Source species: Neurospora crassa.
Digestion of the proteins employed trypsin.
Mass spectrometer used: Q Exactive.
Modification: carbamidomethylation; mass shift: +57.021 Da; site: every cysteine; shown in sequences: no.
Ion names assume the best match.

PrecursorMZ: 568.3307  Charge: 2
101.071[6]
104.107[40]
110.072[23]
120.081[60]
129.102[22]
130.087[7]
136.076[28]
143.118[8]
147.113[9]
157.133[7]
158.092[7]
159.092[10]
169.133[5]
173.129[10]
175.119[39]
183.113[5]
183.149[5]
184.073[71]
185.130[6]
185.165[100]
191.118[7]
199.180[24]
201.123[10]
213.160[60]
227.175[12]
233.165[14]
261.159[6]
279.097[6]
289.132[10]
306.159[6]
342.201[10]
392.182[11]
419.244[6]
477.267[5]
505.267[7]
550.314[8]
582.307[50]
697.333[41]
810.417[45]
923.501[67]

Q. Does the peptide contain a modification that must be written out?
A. No, none to report.

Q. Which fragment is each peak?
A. {"175.119": "y(1)", "306.159": "y(2)", "419.244": "y(3)", "582.307": "y(4)", "697.333": "y(5)", "810.417": "y(6)", "923.501": "y(7)", "213.160": "b(2)", "158.092": "y(1)-NH3", "289.132": "y(2)-NH3", "185.165": "a(2)", "199.180": "int IL-CO", "227.175": "int IL", "279.097": "int DY", "342.201": "int ILD", "392.182": "int LDY", "505.267": "int ILDY", "136.076": "imm Y"}

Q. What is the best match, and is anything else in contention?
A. LVILDYIMR (confidence 0.99)

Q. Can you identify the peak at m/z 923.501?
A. At m/z 923.501: y(7), corresponding to the last 7 residues (ILDYIMR), charge 1+.

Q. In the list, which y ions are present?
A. y1, y2, y3, y4, y5, y6 and y7.